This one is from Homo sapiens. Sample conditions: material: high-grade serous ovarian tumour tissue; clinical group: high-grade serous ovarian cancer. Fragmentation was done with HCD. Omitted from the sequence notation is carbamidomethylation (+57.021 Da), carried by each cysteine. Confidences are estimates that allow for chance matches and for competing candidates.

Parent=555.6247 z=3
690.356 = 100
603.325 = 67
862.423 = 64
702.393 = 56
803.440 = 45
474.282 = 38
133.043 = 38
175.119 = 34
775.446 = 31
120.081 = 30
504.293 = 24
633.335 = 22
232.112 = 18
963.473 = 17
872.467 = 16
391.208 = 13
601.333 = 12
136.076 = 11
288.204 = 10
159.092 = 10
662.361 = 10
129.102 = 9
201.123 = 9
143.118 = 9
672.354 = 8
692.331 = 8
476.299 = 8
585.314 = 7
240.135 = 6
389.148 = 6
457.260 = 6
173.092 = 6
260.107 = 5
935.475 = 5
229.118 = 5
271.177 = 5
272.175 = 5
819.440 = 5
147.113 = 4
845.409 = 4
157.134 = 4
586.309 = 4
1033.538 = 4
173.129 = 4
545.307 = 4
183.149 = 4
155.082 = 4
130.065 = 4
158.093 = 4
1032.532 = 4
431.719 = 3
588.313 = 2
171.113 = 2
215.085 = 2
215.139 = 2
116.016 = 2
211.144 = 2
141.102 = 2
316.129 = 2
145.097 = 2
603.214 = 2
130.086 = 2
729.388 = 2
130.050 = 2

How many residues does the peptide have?
13 residues.

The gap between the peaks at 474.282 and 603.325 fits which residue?
The spacing of 129.043 matches glutamate (E), whose residue mass is 129.043.

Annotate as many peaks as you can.
175.119 -> y1, 288.204 -> y2, 474.282 -> y3, 603.325 -> y4, 702.393 -> y5, 862.423 -> y6, 431.719 -> y6^2, 1032.532 -> y8, 391.208 -> b3, 504.293 -> b4, 633.335 -> b5, 690.356 -> b6, 803.440 -> b7, 963.473 -> b8, 158.093 -> y1-NH3, 271.177 -> y2-NH3, 457.260 -> y3-NH3, 585.314 -> y4-H2O, 476.299 -> a4, 662.361 -> a6, 775.446 -> a7, 935.475 -> a8, 143.118 -> GL-CO internal, 171.113 -> GL internal, 201.123 -> VE-CO internal, 229.118 -> VE internal, 232.112 -> CV-CO internal, 260.107 -> CV internal, 316.129 -> EW internal, 389.148 -> CVE internal, 133.043 -> immonium C(cam), 136.076 -> immonium Y, 159.092 -> immonium W, 1033.538 -> y8 isotope

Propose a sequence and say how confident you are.
RAYLEGLCVEWLR
Chance of being right: 99%

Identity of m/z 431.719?
Assignment for m/z 431.719: y6^2, i.e. the last 6 residues (CVEWLR), charge 2+.